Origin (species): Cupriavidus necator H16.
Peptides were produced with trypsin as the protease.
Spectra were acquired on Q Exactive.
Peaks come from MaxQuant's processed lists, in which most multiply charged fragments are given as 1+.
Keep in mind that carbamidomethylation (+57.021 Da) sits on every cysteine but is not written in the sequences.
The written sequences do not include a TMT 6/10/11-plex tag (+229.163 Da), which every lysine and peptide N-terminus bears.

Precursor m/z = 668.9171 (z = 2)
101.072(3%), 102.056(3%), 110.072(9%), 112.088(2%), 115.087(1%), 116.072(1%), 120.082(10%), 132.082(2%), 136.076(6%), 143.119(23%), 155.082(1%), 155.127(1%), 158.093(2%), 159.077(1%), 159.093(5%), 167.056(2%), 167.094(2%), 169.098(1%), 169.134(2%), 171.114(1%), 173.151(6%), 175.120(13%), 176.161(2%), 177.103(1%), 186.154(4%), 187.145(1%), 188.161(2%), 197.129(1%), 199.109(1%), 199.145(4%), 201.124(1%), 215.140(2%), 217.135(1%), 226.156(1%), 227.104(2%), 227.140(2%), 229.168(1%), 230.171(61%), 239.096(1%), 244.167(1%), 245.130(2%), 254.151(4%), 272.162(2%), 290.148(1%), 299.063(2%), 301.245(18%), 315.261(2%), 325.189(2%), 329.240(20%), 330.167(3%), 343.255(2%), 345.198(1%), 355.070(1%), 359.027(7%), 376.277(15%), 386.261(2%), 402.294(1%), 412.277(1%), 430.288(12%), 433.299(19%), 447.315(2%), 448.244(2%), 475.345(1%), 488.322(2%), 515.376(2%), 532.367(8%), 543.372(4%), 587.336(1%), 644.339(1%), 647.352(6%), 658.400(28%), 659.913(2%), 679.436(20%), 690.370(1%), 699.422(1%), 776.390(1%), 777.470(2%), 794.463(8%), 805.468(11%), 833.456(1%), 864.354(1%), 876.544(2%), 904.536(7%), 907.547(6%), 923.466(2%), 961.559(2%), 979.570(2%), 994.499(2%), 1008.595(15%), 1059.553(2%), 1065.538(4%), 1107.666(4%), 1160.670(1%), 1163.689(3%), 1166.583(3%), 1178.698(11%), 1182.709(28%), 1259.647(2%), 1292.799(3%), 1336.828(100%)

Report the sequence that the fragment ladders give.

The precursor sits at m/z 668.9171 with charge 2+, so the neutral mass is 1335.820 Da.

In the y series, reading runs from the C-terminus and begins at water plus a proton (19.018):
y1 376.277: +357.259 = K(+229.16)
y2 433.299: +57.022 = G
y3 532.367: +99.068 = V
y4 679.436: +147.069 = F
y5 794.463: +115.027 = D
y6 907.547: +113.084 = L/I
y7 1008.595: +101.048 = T
The last y ion falls 328.23 short of MH+, which corresponds to V with the terminal +229.16

b ions, from the N-terminus, starting at a proton (1.007):
b1 329.240: +328.233 = V with the terminal +229.16
b2 430.288: +101.048 = T
b3 543.372: +113.084 = L/I
b4 658.400: +115.028 = D
b5 805.468: +147.068 = F
b6 904.536: +99.068 = V
b7 961.559: +57.023 = G
Step from the final b ion to the whole peptide (MH+ - H2O): 357.26 = K(+229.16)

The peptide in the match is VTLDFVGK, at 1335.817 Da by calculation. The steps do not tell L from I, so the letters chosen there are not shown by the ladders.

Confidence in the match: 0.99
Fragment matches: y1 at 376.28 | y2 at 433.30 | y3 at 532.37 | y4 at 679.44 | y5 at 794.46 | y6 at 907.55 | y7 at 1008.60 | b1 at 329.24 | b2 at 430.29 | b3 at 543.37 | b4 at 658.40 | b5 at 805.47 | b6 at 904.54 | b7 at 961.56 | b2-H2O at 412.28 | a1 at 301.25 | a2 at 402.29 | a3 at 515.38 | a5 at 777.47 | a6 at 876.54 | prec-H2O(2+) at 659.91 | prec at 1336.83 | internal TLD at 330.17 | imm(F) at 120.08 | cleaved tag at 230.17